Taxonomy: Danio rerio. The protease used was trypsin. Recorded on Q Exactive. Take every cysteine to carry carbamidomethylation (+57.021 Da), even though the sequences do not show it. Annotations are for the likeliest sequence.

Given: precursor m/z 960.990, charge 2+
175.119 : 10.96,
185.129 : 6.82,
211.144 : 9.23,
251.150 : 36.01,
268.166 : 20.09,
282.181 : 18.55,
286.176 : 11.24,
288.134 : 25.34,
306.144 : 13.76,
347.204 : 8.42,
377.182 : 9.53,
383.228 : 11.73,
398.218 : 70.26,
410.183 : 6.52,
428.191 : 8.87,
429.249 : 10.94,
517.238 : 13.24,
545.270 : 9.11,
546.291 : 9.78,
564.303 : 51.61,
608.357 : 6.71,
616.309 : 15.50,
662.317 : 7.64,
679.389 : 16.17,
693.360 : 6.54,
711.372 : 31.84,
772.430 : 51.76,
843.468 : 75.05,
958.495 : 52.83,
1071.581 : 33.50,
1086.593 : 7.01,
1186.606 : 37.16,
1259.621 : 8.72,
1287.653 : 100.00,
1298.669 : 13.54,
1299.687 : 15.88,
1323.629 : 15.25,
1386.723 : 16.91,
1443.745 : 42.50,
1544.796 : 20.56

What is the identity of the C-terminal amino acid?
R = arginine.

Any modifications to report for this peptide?
Modifications to report: none.

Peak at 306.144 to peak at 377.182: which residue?
The peaks are 71.038 apart, matching alanine (A) with residue mass 71.037.

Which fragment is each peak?
175.119 y1, 185.129 int LA, 268.166 int LAT-H2O, 286.176 int LAT, 288.134 b3-H2O, 306.144 b3, 347.204 y3, 377.182 b4, 517.238 b6-H2O, 616.309 b7-H2O, 772.430 y7, 843.468 y8, 958.495 y9, 1071.581 y10, 1186.606 y11, 1287.653 y12, 1386.723 y13, 1443.745 y14, 1544.796 y15

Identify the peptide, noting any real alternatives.
ASFATGVTDIDAPTNLATR
Probability: 99%

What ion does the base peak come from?
m/z 1287.653 is labelled y12, which refers to the last 12 residues (TDIDAPTNLATR), charge 1+.